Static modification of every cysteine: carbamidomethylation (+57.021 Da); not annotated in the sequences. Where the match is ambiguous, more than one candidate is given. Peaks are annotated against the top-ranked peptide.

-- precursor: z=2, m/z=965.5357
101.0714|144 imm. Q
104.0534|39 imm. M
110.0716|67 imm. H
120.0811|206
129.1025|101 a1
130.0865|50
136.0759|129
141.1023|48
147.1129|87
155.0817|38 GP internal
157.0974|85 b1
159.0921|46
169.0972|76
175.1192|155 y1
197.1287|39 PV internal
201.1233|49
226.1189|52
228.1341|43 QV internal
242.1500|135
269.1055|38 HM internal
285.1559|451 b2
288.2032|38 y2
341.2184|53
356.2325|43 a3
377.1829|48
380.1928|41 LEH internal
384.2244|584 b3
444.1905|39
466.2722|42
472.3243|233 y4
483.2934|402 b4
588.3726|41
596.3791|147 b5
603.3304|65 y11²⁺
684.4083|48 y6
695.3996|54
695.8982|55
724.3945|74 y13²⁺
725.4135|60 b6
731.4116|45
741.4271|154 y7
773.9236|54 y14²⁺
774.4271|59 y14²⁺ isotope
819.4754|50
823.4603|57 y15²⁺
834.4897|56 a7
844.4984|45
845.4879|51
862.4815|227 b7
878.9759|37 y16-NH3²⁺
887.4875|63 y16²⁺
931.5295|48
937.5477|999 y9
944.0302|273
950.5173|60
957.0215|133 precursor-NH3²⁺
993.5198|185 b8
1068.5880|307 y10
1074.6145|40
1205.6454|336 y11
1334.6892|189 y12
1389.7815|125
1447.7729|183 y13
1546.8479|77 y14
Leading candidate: (carb)-LQVVLEHMPVGPDAILR [very high, 99%]
Mods: carbamylation on the N-terminus; Theoretical neutral mass: 1929.0506 Da; Precursor mass error: +3.2 ppm; Bonds covered: 13 of 16; Precursor neutral mass: 1929.057 Da; Stretches of unproven order: P9-V10, P12-D13, A14-I15

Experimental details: The sample was prepared from Homo sapiens. The sample: material: cell line; strain: SNU119. The sample was digested using trypsin. The fragmentation method was HCD.